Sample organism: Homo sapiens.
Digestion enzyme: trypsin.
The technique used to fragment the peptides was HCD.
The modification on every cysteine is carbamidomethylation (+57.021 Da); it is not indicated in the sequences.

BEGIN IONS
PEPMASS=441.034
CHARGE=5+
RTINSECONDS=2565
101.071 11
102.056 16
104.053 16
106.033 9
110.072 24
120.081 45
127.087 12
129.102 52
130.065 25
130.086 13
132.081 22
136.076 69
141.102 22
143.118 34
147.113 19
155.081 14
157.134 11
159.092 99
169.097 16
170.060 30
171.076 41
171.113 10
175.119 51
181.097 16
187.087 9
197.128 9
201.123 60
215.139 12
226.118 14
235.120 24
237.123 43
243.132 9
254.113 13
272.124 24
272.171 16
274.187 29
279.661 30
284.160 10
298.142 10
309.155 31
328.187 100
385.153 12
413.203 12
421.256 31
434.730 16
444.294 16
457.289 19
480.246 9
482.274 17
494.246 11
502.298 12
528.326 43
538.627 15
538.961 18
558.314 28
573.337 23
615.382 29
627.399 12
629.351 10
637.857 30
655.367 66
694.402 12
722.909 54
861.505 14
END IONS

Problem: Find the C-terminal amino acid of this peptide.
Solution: R (arginine).

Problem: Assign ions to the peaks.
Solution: 159.092 imm W, 722.909 y13++, 175.119 y1, 528.326 y5, 637.857 y11++, 272.124 b3, 110.072 imm H, 573.337 y10++, 457.289 y4, 482.274 y13+++, 102.056 a1, 272.171 y2, 104.053 imm M, 861.505 y8, 254.113 b3-H2O, 385.153 b4-H2O, 627.399 y6, 694.402 y12++, 101.071 imm Q, 629.351 y11-NH3++

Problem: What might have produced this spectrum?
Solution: EAAMPAWGLEQRPHVAGKPR (0.99)

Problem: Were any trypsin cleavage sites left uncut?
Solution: Zero.

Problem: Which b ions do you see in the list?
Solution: b3.